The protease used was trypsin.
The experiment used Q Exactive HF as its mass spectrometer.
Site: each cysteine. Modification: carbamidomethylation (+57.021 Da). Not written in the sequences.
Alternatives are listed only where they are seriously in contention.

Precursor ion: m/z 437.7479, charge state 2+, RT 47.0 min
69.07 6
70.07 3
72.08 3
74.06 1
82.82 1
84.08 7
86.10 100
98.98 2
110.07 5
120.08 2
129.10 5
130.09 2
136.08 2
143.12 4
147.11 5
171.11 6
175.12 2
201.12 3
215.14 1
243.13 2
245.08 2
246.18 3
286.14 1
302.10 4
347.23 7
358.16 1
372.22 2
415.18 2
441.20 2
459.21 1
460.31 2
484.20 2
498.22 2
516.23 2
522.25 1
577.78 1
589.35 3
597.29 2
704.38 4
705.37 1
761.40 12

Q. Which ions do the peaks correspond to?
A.
y1 147.11
y2 246.18
y3 347.23
y4 460.31
y5 589.35
y6 704.38
y7 761.40
b2 171.11
b3 286.14
b4 415.18
y1-H2O 129.10
y1-NH3 130.09
a2 143.12
internal-TV 201.12
internal-IT 215.14
internal-EI 243.13
internal-DE 245.08
internal-GDE 302.10
internal-DEI 358.16
immonium V 72.08
immonium T 74.06
immonium K-NH3 84.08
immonium L/I 86.10

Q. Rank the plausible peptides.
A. IGDEITVK [0.99]

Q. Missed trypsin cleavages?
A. It has none.